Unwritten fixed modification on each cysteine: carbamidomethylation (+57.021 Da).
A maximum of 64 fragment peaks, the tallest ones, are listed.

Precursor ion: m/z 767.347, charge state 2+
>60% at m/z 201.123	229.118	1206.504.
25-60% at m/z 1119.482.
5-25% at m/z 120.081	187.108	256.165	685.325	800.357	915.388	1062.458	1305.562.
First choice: DLVSGFDDEYFAR
Confidence: 99%
Modifications: none | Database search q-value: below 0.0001 | Residues the ladder does not order: D1-L2, E9-R13
Ion assignments: y10 at 1206.504; b2 at 229.118; a2 at 201.123; y9 at 1119.482; y7 at 915.388; y6 at 800.357; y5 at 685.325; y8 at 1062.458; internal-VS at 187.108; y11 at 1305.562; immonium F at 120.081

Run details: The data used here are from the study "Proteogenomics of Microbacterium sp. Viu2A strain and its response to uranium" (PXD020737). Material from Microbacterium sp. was analysed. Experimental condition: strain: Viu2A. The digest was prepared with trypsin. The instrument was Q Exactive HF.